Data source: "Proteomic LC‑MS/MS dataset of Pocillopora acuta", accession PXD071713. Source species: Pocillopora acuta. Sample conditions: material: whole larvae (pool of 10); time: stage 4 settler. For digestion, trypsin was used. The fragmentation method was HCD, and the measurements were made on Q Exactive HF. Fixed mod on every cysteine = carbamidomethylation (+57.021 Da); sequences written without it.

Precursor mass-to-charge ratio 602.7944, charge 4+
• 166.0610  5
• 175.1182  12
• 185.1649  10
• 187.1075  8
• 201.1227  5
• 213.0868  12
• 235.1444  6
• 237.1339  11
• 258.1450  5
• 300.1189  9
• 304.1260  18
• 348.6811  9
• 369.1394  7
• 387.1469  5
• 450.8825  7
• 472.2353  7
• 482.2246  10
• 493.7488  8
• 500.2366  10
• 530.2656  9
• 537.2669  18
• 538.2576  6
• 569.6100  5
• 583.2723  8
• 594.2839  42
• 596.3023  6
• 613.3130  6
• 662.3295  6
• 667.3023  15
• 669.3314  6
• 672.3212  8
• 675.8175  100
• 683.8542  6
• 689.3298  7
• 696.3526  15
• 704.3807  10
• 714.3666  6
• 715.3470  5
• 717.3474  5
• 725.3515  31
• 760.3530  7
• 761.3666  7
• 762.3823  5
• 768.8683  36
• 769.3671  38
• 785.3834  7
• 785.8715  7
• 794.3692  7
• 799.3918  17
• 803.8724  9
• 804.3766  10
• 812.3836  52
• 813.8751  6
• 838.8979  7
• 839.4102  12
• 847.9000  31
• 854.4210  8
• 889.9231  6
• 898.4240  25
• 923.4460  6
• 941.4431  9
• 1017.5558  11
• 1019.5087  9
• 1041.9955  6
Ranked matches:
#1 IPDSSITASSVYNSHYRPSNGR	99%
PTMs: none | Molecular formula: C102H158N32O36 | Calculated mass: 2407.1516 Da | Precursor error: -1.3 ppm | Backbone bonds with an ion: 13 of 21 | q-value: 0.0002 | Stretches of unproven order: I1-D3, H15-R17, P18-G21
Matched peaks: y1 = 175.1182 | y5 = 530.2656 | y8 2+ = 493.7488 | y9 2+ = 537.2669 | y10 2+ = 594.2839 | y11 2+ = 675.8175 | y11 3+ = 450.8825 | y12 2+ = 725.3515 | y13 2+ = 768.8683 | y14 2+ = 812.3836 | y15 2+ = 847.9000 | y16 2+ = 898.4240 | y19 2+ = 1041.9955 | b5 = 500.2366 | b6 = 613.3130 | b7 = 714.3666 | y6-NH3 = 669.3314 | y11-NH3 2+ = 667.3023 | y13-NH3 2+ = 760.3530 | y14-NH3 2+ = 803.8724 | y15-H2O 2+ = 838.8979 | y16-NH3 2+ = 889.9231 | b5-H2O = 482.2246 | b7-H2O = 696.3526 | b9-H2O = 854.4210 | b10-H2O = 941.4431 | int. SV = 187.1075 | int. SI = 201.1227 | int. PD = 213.0868 | int. PDS = 300.1189 | y13 2+ isotope = 769.3671 | y14-NH3 2+ isotope = 804.3766